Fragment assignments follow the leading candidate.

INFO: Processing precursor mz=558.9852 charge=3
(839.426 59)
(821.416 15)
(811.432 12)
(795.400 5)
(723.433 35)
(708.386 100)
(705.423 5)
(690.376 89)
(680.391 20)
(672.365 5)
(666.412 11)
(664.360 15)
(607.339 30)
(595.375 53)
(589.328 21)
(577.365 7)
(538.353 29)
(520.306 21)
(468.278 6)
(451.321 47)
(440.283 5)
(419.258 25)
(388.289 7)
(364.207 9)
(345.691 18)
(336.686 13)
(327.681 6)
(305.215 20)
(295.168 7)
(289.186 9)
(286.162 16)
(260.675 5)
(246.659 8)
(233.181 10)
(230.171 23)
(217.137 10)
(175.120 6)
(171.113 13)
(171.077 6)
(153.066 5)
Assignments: 451.321 -> y1 +K[+304.2071]; 538.353 -> y2 +S; 595.375 -> y3 +G; 666.412 -> y4 +A; 723.433 -> y5 +G; 419.258 -> b1 +[+304.2071]-N; 520.306 -> b2 +T; 607.339 -> b3 +S; 708.386 -> b4 +T; 839.426 -> b5 +M; 260.675 -> y2-H2O^2; 577.365 -> y3-H2O; 289.186 -> y3-H2O^2; 705.423 -> y5-H2O; 589.328 -> b3-H2O; 690.376 -> b4-H2O; 821.416 -> b5-H2O; 680.391 -> a4; 811.432 -> a5; 171.113 -> int IG; 305.215 -> intact tag
Leading candidate: [+304.2071]-NTSTMIGAGSK[+304.2071] (confidence 99%)
Modified residues: a TMTpro tag on the N-terminus and a TMTpro tag on K11
Elemental formula: C58[13C]14H125N15[15N]4O23S
Calculated monoisotopic mass: 1673.9268 Da
Precursor error: +4.2 ppm
Neutral mass: 1673.934 Da
Order not shown by the fragments: none

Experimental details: Species: Rattus norvegicus. The sample: material: whole brain. Cleaved with trypsin. For these measurements the instrument was Orbitrap Fusion and fragmentation was done by HCD.